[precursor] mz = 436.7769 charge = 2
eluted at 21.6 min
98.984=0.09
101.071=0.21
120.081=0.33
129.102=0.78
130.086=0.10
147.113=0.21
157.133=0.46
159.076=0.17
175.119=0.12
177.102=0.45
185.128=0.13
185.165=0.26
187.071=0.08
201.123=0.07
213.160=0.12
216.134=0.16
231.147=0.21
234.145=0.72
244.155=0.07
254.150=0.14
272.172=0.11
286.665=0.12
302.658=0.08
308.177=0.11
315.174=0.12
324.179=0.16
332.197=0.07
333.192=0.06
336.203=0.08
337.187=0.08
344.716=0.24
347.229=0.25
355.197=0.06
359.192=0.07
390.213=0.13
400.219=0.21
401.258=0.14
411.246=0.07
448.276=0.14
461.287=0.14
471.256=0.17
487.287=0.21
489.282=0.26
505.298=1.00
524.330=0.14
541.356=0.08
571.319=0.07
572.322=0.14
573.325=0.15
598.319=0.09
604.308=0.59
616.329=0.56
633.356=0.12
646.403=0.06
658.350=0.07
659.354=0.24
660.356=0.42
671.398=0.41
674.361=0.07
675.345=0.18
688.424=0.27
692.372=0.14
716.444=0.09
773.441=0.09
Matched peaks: 175.119 y1, 272.172 y2, 541.356 y4, 688.424 y5, 344.716 y5^2+, 401.258 y6^2+, 185.128 b2, 332.197 b3, 411.246 y3-NH3, 524.330 y4-NH3, 671.398 y5-NH3, 336.203 y5-NH3^2+, 157.133 a2, 120.081 immonium F
Potential peptides:
1. AIFIRPR (fairly high)
Formula: C41H69N13O8; Mass error: +0.0 ppm; Cleavages seen: 5 of 6; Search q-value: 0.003; From protein: Disks large homolog 4 (DLG4, P78352); Position in protein: 647-653; Specificity: one end was not made by the enzyme; Residues whose order the peaks leave open: I4-R5

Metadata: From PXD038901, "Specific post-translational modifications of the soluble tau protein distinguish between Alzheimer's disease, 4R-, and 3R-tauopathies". The material is from Homo sapiens. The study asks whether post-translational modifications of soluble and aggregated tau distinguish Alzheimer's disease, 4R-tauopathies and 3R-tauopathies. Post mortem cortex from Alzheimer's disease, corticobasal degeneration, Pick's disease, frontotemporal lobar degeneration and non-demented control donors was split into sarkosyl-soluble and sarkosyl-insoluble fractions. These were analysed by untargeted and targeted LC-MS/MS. Conditions of this sample: material: post mortem brain cortex. Enzyme: trypsin. Which instrument and fragmentation? Orbitrap Fusion Lumos and HCD.